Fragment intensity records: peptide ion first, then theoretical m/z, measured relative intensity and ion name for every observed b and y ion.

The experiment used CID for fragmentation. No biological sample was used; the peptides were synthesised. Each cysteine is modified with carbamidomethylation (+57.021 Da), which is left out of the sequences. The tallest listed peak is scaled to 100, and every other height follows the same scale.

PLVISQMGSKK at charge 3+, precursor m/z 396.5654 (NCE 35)
138.108 [1][y2²⁺] 147.113 [3][y1] 210.134 [2][y4²⁺] 211.144 [17][b2]
275.655 [7][y5²⁺] 310.213 [17][b3] 339.684 [3][y6²⁺] 362.240 [4][y3]
383.200 [10][y7²⁺] 419.261 [36][y4] 423.297 [10][b4] 439.742 [18][y8²⁺]
489.276 [100][y9²⁺] 510.329 [7][b5] 521.292 [2][b10²⁺] 545.818 [37][y10²⁺]
550.302 [22][y5] 638.387 [14][b6] 678.360 [1][y6] 765.392 [5][y7]
769.428 [1][b7] 826.449 [1][b8] 878.476 [1][y8] 913.481 [1][b9]

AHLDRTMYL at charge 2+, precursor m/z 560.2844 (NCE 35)
209.103 [28][b2] 219.111 [1][b4²⁺] 295.165 [19][y2] 297.161 [1][b5²⁺]
322.187 [12][b3] 342.181 [1][y5²⁺] 347.685 [1][b6²⁺] 399.694 [3][y6²⁺]
413.205 [18][b7²⁺] 426.206 [1][y3] 437.214 [3][b4] 494.737 [100][b8²⁺]
524.766 [24][y8²⁺] 527.253 [1][y4] 593.315 [3][b5] 683.354 [4][y5]
694.363 [3][b6] 798.381 [23][y6] 825.404 [32][b7] 911.466 [60][y7]
988.467 [5][b8] 1048.524 [1][y8]

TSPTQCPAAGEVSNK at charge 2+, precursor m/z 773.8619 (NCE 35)
261.156 [1][y2] 286.140 [1][b3] 348.188 [2][y3] 352.682 [1][y7²⁺]
387.187 [1][b4] 388.201 [1][y8²⁺] 436.727 [1][y9²⁺] 447.256 [2][y4]
515.246 [2][b5] 516.743 [1][y10²⁺] 576.299 [1][y5] 580.772 [1][y11²⁺]
631.296 [1][y12²⁺] 633.320 [5][y6] 675.277 [4][b6] 679.822 [100][y13²⁺]
704.357 [3][y7] 723.338 [2][y14²⁺] 843.367 [1][b8] 872.447 [16][y9]
914.404 [2][b9] 971.425 [1][b10] 1032.478 [13][y10] 1100.468 [2][b11]
1160.536 [2][y11] 1199.536 [3][b12] 1261.584 [1][y12] 1286.568 [1][b13]
1358.637 [1][y13] 1400.611 [1][b14]

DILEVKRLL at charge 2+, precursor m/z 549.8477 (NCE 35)
229.118 [20][b2] 245.186 [6][y2] 265.195 [1][y4²⁺] 314.729 [5][y5²⁺]
342.202 [12][b3] 379.250 [8][y6²⁺] 401.287 [17][y3] 427.758 [13][b7²⁺]
435.792 [100][y7²⁺] 471.245 [33][b4] 484.300 [68][b8²⁺] 492.334 [45][y8²⁺]
529.382 [27][y4] 570.313 [4][b5] 628.450 [36][y5] 698.408 [2][b6]
757.493 [37][y6] 854.509 [16][b7] 870.577 [23][y7] 967.594 [18][b8]
983.661 [1][y8]

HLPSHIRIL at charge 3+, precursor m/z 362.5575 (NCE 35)
126.079 [1][b2²⁺] 132.102 [5][y1] 201.147 [1][y3²⁺] 218.121 [1][b4²⁺]
245.186 [3][y2] 251.150 [59][b2] 257.689 [3][y4²⁺] 286.651 [39][b5²⁺]
326.219 [47][y5²⁺] 343.193 [9][b6²⁺] 348.203 [6][b3] 369.735 [7][y6²⁺]
401.287 [40][y3] 418.261 [81][y7²⁺] 421.243 [11][b7²⁺] 435.235 [19][b4]
474.803 [50][y8²⁺] 477.785 [28][b8²⁺] 514.371 [100][y4] 572.294 [9][b5]
651.430 [4][y5] 685.378 [1][b6] 738.462 [3][y6] 835.515 [1][y7]

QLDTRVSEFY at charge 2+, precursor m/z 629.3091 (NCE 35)
182.081 [12][y1] 242.150 [5][b2] 307.666 [1][b5²⁺] 329.150 [75][y2]
357.177 [3][b3] 357.201 [3][b6²⁺] 400.701 [1][y6²⁺] 400.717 [1][b7²⁺]
451.224 [1][y7²⁺] 458.192 [9][y3] 458.225 [9][b4] 465.238 [14][b8²⁺]
508.738 [2][y8²⁺] 538.772 [100][b9²⁺] 545.224 [17][y4] 565.280 [1][y9²⁺]
614.326 [8][b5] 644.293 [8][y5] 713.394 [11][b6] 800.394 [15][y6]
800.426 [15][b7] 901.441 [15][y7] 929.469 [46][b8] 1016.468 [35][y8]
1076.537 [13][b9] 1129.552 [1][y9]

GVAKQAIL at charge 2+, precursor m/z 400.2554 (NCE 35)
132.102 [27][y1] 157.097 [7][b2] 228.134 [2][b3] 245.186 [7][y2]
278.166 [1][b6²⁺] 316.223 [1][y3] 322.211 [2][y6²⁺] 334.708 [52][b7²⁺]
356.229 [1][b4] 444.282 [1][y4] 484.288 [1][b5] 555.325 [18][b6]
572.377 [3][y5] 643.414 [25][y6] 668.409 [100][b7]

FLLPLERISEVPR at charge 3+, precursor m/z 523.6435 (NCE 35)
175.119 [2][y1] 186.124 [1][y3²⁺] 261.160 [25][b2] 272.172 [1][y2]
294.161 [1][y5²⁺] 350.703 [1][y6²⁺] 371.240 [1][y3] 374.244 [14][b3]
428.754 [5][y7²⁺] 435.266 [2][b7²⁺] 471.297 [2][b4] 491.808 [6][b8²⁺]
493.275 [3][y8²⁺] 500.283 [4][y4] 535.324 [1][b9²⁺] 549.817 [2][y9²⁺]
584.381 [1][b5] 587.315 [2][y5] 598.343 [100][y10²⁺] 599.845 [5][b10²⁺]
649.379 [1][b11²⁺] 654.885 [79][y11²⁺] 697.906 [1][b12²⁺] 700.399 [1][y6]
711.427 [4][y12²⁺] 713.423 [1][b6] 856.500 [1][y7] 869.524 [1][b7]
1308.763 [1][y11]

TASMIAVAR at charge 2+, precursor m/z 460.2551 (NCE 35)
173.092 [27][b2] 175.119 [57][y1] 246.156 [18][y2] 260.124 [7][b3]
265.176 [2][y5²⁺] 345.224 [26][y3] 374.213 [17][y7²⁺] 391.165 [9][b4]
409.731 [6][y8²⁺] 416.262 [65][y4] 504.249 [29][b5] 529.346 [38][y5]
575.286 [11][b6] 660.386 [13][y6] 674.354 [11][b7] 745.391 [29][b8]
747.418 [100][y7]

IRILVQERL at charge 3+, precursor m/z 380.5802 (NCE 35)
132.102 [1][y1] 192.142 [1][b3²⁺] 209.126 [1][y3²⁺] 248.684 [12][b4²⁺]
270.192 [4][b2] 273.156 [48][y4²⁺] 288.203 [3][y2] 298.218 [60][b5²⁺]
322.690 [16][y5²⁺] 362.247 [42][b6²⁺] 379.232 [1][y6²⁺] 383.277 [3][b3]
417.246 [55][y3] 426.769 [3][b7²⁺] 435.774 [2][y7²⁺] 496.361 [57][b4]
504.819 [16][b8²⁺] 513.825 [4][y8²⁺] 545.304 [100][y4] 595.429 [32][b5]
644.373 [6][y5] 723.488 [1][b6] 757.457 [1][y6] 870.541 [1][y7]

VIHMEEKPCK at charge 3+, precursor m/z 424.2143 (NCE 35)
147.113 [1][y1] 154.075 [1][y2²⁺] 175.613 [1][b3²⁺] 202.602 [1][y3²⁺]
213.160 [7][b2] 241.133 [1][b4²⁺] 266.649 [1][y4²⁺] 305.655 [1][b5²⁺]
307.143 [1][y2] 331.171 [11][y5²⁺] 350.219 [4][b3] 370.176 [1][b6²⁺]
395.692 [1][y6²⁺] 404.196 [9][y3] 434.223 [1][b7²⁺] 461.212 [11][y7²⁺]
481.259 [1][b4] 529.742 [100][y8²⁺] 532.291 [1][y4] 562.765 [1][b9²⁺]
586.284 [18][y9²⁺] 610.302 [9][b5] 661.334 [1][y5] 739.344 [3][b6]
790.376 [2][y6] 867.439 [1][b7] 921.417 [1][y7]

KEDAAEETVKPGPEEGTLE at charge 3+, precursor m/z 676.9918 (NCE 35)
258.127 [1][b5²⁺] 258.145 [1][b2] 261.145 [6][y2] 362.192 [1][y3]
373.172 [1][b3] 387.169 [1][b7²⁺] 419.214 [4][y4] 437.693 [3][b8²⁺]
444.209 [1][b4] 487.227 [6][b9²⁺] 515.246 [3][b5] 528.764 [5][y10²⁺]
548.256 [8][y5] 551.275 [32][b10²⁺] 578.298 [2][y11²⁺] 599.801 [4][b11²⁺]
628.312 [22][b12²⁺] 644.289 [14][b6] 693.343 [1][y13²⁺] 741.360 [16][b14²⁺]
773.331 [3][b7] 774.352 [3][y7] 793.383 [1][y15²⁺] 805.881 [22][b15²⁺]
831.373 [1][y8] 834.392 [9][b16²⁺] 874.379 [4][b8] 884.915 [74][b17²⁺]
928.426 [39][y9] 941.457 [100][b18²⁺] 950.937 [16][y18²⁺] 973.447 [29][b9]
1056.521 [8][y10] 1101.542 [1][b10] 1155.589 [1][y11] 1198.595 [1][b11]
1255.616 [1][b12] 1256.637 [1][y12]

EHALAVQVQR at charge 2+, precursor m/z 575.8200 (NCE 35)
175.119 [4][y1] 267.109 [30][b2] 303.178 [11][y2] 338.146 [29][b3]
402.246 [19][y3] 407.251 [1][y7²⁺] 424.735 [1][b8²⁺] 442.769 [1][y8²⁺]
451.230 [19][b4] 511.299 [16][y9²⁺] 522.267 [25][b5] 530.305 [60][y4]
621.336 [18][b6] 629.373 [73][y5] 700.410 [100][y6] 749.394 [7][b7]
813.494 [58][y7] 848.462 [7][b8] 884.531 [98][y8] 976.521 [7][b9]

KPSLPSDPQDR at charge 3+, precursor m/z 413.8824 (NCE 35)
145.577 [1][y2²⁺] 157.097 [1][b3²⁺] 175.119 [2][y1] 209.606 [1][y3²⁺]
226.155 [4][b2] 258.132 [100][y4²⁺] 262.166 [3][b5²⁺] 290.146 [5][y2]
305.682 [4][b6²⁺] 313.187 [1][b3] 315.646 [9][y5²⁺] 359.162 [1][y6²⁺]
363.195 [47][b7²⁺] 407.688 [32][y7²⁺] 411.721 [1][b8²⁺] 418.204 [5][y3]
426.271 [18][b4] 464.230 [1][y8²⁺] 475.751 [2][b9²⁺] 507.746 [1][y9²⁺]
515.257 [50][y4] 523.324 [3][b5] 533.264 [1][b10²⁺] 556.273 [1][y10²⁺]
610.356 [5][b6] 630.284 [4][y5] 717.316 [1][y6] 725.383 [25][b7]
814.369 [1][y7] 822.436 [1][b8]